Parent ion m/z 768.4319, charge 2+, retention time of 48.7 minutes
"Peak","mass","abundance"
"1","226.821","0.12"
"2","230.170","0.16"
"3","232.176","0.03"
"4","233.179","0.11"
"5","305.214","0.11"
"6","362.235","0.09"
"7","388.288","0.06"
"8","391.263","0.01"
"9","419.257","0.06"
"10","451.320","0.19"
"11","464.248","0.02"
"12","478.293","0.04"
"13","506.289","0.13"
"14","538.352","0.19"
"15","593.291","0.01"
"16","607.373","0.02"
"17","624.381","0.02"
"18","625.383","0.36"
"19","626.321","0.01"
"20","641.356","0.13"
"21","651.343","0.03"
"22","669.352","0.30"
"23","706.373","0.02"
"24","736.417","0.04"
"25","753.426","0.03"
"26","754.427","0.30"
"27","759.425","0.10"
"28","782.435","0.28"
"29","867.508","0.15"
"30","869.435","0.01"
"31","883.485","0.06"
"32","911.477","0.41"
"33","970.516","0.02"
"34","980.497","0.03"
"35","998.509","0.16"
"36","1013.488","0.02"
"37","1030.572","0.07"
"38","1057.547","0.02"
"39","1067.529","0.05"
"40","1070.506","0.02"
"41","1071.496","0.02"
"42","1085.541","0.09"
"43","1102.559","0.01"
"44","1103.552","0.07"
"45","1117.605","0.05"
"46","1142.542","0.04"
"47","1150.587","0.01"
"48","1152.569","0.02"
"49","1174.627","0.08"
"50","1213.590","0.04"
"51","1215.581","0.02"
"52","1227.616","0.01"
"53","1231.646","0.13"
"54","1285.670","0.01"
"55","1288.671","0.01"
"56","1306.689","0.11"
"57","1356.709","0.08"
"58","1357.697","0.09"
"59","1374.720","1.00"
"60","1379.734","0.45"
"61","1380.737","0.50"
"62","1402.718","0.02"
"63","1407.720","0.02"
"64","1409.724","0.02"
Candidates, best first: {"[TMTpro]-GGSYLESSK[TMTpro]": 0.99}
Molecular formula: C55[13C]14H112N12[15N]4O22
Backbone bonds with an ion: 8 of 8
Interpreted peaks: whole tag at 305.214, b1 at 362.235, a2 at 391.263, b2 at 419.257, y1 at 451.320, a3 at 478.293, b3 at 506.289, y2 at 538.352, y3-18 at 607.373, y3 at 625.383, a4 at 641.356, b4-18 at 651.343, b4 at 669.352, y4-18 at 736.417, y4 at 754.427, precursor-18^2+ at 759.425, b5 at 782.435, y5 at 867.508, a6 at 883.485, b6 at 911.477, a7 at 970.516, b7-18 at 980.497, b7 at 998.509, y6 at 1030.572, a8 at 1057.547, b8-18 at 1067.529, b8 at 1085.541, y7 at 1117.605, y8 at 1174.627

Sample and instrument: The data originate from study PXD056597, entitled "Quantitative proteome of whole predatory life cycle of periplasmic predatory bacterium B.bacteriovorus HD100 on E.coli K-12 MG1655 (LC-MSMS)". The sample analysed here came from Bdellovibrio bacteriovorus HD100. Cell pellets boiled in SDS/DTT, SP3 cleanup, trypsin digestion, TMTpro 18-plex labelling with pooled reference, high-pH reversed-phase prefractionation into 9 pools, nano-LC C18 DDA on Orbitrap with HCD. Sample conditions: strain: HD100 and K-12 MG1655; material: cell pellet; genotype: wild type; medium: Ca/HEPES buffer. The digesting enzyme was trypsin. Spectra were acquired on Orbitrap Fusion Lumos.